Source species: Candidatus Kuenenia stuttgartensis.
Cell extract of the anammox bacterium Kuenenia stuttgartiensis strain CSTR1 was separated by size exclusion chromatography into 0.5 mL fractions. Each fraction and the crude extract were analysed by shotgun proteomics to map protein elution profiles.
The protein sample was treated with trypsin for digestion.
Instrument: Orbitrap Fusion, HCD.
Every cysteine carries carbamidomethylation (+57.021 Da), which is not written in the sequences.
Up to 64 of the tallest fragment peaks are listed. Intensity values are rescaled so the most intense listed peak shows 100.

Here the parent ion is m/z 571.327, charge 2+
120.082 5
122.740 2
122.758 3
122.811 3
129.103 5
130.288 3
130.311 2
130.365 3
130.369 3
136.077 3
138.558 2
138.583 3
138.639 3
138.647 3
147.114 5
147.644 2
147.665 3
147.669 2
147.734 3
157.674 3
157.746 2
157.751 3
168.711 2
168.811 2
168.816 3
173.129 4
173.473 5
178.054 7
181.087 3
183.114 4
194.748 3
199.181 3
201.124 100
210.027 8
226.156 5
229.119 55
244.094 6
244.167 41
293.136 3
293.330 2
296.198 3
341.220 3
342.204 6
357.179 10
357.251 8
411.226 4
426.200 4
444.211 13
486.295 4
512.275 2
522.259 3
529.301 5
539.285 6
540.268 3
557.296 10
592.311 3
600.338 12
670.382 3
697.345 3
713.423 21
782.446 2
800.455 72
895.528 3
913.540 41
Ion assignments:
y1-H2O	129.103
y1	147.114
a2	201.124
y2-H2O	226.156
b2	229.119
internal NE	244.094
y2	244.167
b3	342.204
internal LNE	357.179
y3	357.251
b4-H2O	411.226
internal SLNE	444.211
y4	486.295
y5	600.338
y6	713.423
y7-H2O	782.446
y7	800.455
y8-H2O	895.528
y8	913.540
Candidate: DLLSLNELPK (very strong, 99%)
Formula: C51H88N12O17
Calculated monoisotopic mass: 1140.6390 Da
Intensity explained: 73%
Bonds covered: 8 of 9
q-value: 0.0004
Taxon: Kuenenia stuttgartiensis
Observed mass: 1140.639 Da